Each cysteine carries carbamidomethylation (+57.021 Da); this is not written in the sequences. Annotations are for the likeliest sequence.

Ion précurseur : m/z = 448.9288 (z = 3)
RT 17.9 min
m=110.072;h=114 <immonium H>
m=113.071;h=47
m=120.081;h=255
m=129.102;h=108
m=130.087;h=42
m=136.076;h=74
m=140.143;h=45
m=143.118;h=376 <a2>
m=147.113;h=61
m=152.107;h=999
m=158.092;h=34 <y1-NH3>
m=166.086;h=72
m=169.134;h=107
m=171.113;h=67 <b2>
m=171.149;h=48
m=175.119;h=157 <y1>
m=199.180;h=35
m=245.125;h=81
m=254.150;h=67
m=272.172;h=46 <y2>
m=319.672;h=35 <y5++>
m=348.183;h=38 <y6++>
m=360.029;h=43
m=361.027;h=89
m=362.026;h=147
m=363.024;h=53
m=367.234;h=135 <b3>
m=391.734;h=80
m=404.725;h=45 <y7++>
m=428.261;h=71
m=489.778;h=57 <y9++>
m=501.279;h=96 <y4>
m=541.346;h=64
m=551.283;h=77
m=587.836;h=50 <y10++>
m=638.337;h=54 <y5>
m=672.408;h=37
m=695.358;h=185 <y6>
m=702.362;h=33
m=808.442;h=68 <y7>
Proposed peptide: GIK(cr)GLIGHTQPR [99%]
PTMs: crotonylation on K3
Precursor mass error: -2.1 ppm
Backbone bonds with an ion: 8 of 11
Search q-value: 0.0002
Protein: ATP-dependent RNA helicase HrpA (hrpA, P43329)
Species: Escherichia coli
Observed mass: 1343.765 Da
Residues whose order the peaks leave open: G1-I2, G4-L5, T9-Q10

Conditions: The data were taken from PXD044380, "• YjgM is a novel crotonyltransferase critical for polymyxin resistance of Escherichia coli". This one is from Escherichia coli. The sample: material: whole-cell protein; genotype: wild type; extract: crotonyl-lysine peptide enrichment. The protease here was trypsin. Tandem mass spectra were obtained on Q Exactive by means of HCD fragmentation.